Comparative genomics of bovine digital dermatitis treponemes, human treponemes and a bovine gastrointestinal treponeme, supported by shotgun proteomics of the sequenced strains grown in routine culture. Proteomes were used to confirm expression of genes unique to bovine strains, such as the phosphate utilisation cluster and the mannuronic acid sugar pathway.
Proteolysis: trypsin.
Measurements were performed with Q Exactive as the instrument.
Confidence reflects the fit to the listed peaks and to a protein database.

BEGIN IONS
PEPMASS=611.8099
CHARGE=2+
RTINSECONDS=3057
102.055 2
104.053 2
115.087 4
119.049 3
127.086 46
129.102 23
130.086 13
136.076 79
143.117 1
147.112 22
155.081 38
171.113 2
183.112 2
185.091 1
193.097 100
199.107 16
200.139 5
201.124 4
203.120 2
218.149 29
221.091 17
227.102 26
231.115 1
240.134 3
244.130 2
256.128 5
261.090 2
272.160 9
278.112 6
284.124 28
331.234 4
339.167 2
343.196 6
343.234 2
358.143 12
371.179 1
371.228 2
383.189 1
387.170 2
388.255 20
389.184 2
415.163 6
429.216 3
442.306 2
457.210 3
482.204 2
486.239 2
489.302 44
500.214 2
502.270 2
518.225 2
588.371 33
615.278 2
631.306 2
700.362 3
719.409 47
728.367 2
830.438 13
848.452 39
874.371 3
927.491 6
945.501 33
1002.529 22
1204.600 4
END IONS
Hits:
1. GYGPEMVTGLAK, 0.99
Mods: none | Calculated monoisotopic mass: 1221.6064 Da | Mass error: -0.9 ppm | Backbone bonds with an ion: 10 of 11 | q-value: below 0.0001 | Observed mass: 1221.605 Da
Explained peaks: 193.097 [a2] | 136.076 [immonium Y] | 719.409 [y7] | 127.086 [int GP-CO] | 489.302 [y5] | 848.452 [y8] | 155.081 [int GP] | 945.501 [y9] | 588.371 [y6] | 218.149 [y2] | 284.124 [int GPE] | 227.102 [int PE] | 129.102 [y1-H2O] | 1002.529 [y10] | 147.112 [y1] | 388.255 [y4] | 221.091 [b2] | 199.107 [int PE-CO] | 130.086 [y1-NH3] | 830.438 [y8-H2O] | 358.143 [int PEM] | 272.160 [int TGL] | 278.112 [b3] | 927.491 [y9-H2O] | 343.196 [int TGLA] | 415.163 [int GPEM] | 200.139 [y2-H2O] | 331.234 [y3] | 201.124 [y2-NH3] | 874.371 [b9-H2O] | 457.210 [int PEMV] | 102.055 [immonium E] | 615.278 [int PEMVTG] | 261.090 [int EM] | 104.053 [immonium M] | 171.113 [int GL] | 389.184 [int MVTG] | 203.120 [int MV-CO] | 371.228 [y4-NH3] | 143.117 [int GL-CO] | 231.115 [int MV]